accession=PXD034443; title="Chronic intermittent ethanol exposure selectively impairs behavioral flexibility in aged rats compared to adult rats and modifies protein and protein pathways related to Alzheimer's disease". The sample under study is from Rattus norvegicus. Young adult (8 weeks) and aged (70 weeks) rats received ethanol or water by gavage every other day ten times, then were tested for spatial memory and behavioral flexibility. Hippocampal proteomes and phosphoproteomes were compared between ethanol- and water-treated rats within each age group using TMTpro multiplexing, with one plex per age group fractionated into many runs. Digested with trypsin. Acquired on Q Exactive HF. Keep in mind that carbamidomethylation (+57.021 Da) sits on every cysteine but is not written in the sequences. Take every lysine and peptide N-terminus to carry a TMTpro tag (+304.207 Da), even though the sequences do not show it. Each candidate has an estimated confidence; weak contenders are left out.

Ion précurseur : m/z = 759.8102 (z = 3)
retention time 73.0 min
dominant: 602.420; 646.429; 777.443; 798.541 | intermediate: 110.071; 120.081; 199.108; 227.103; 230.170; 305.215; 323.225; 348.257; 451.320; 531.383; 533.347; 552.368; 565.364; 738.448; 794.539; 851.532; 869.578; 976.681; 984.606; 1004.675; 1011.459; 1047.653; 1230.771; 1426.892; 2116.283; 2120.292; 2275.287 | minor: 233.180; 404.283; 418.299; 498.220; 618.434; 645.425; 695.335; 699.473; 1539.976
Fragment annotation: 451.32 y1; 1230.77 b6; 1004.68 b4; 738.45 y3; 1426.89 b8; 552.37 y2; 305.22 intact tag; 1047.65 y6; 794.54 b2; 851.53 y4; 976.68 a4; 1539.98 b9
Interpretation: GKPLPEPVLWTK
Probability correct: 99%
Modified residues: only the fixed ones
Molecular formula: C90[13C]21H180N18[15N]6O25
Monoisotopic mass: 2276.4078 Da
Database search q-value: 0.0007
Protein's organism: Rattus norvegicus